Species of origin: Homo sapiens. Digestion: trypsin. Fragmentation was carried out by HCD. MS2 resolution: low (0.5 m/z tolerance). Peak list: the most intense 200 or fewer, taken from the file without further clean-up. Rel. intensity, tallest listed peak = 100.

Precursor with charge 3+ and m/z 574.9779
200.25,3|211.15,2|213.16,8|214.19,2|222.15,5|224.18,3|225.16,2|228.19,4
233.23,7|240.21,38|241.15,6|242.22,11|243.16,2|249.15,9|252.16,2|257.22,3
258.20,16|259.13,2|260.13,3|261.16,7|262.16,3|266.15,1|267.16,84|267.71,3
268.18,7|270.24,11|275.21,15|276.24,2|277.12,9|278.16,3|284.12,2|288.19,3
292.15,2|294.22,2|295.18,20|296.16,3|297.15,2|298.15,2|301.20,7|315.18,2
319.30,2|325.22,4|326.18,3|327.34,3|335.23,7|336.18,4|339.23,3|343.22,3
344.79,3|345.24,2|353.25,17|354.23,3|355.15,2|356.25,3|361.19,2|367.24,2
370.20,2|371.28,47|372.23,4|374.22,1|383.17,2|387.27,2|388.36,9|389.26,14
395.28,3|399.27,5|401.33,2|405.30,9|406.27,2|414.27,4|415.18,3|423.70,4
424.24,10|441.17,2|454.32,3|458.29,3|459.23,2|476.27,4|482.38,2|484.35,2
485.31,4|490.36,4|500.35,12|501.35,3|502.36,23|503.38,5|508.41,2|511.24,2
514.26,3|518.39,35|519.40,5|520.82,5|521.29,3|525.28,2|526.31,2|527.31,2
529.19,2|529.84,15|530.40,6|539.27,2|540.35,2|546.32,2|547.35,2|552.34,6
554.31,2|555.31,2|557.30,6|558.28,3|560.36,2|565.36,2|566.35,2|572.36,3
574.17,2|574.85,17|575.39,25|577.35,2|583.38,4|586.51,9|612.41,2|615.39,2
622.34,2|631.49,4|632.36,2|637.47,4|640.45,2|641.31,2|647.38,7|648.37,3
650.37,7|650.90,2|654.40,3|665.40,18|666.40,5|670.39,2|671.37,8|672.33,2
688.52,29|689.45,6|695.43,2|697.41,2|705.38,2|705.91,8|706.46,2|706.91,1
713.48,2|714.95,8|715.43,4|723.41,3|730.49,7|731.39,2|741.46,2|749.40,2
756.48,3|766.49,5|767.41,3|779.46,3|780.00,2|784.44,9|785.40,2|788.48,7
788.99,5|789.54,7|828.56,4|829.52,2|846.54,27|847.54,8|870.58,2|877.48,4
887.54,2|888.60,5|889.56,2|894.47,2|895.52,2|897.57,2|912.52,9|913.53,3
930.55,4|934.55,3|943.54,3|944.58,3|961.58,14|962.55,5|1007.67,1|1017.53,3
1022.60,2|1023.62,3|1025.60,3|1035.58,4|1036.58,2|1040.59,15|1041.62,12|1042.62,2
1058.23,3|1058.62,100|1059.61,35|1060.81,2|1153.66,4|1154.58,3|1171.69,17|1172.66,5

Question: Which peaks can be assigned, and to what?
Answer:
y2 275.21
y3 388.36
y4 502.36
y5 688.52
y6 789.54
y7 846.54
y8 961.58
y9 1058.62
y9 2+ 529.84
y10 1171.69
y10 2+ 586.51
b2 295.18
b3 424.24
b4 552.34
b5 665.40
b7 877.48
b8 934.55
b9 1035.58
b9 2+ 518.39
y2-NH3 258.20
y3-NH3 371.28
y9-H2O 1040.59
a2 267.16
y3-NH3 13C 372.23
y4 13C 503.38
b5 13C 666.40
y5 13C 689.45
y7 13C 847.54
y8 13C 962.55
b9 13C 1036.58
y9-H2O 13C 1041.62
y9 13C 1059.61
y10 13C 1172.66

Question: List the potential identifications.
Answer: {"FFEKLPDGTWNLKK": "confident"}

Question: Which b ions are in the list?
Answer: b2, b3, b4, b5, b7, b8 and b9.

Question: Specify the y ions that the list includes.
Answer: y2, y3, y4, y5, y6, y7, y8, y9 and y10.

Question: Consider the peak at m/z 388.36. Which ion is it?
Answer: At m/z 388.36: y3, corresponding to the last 3 residues (LKK), charge 1+.

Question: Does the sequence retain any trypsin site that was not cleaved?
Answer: The enzyme failed to cut after K4 and K13, giving a count of 2.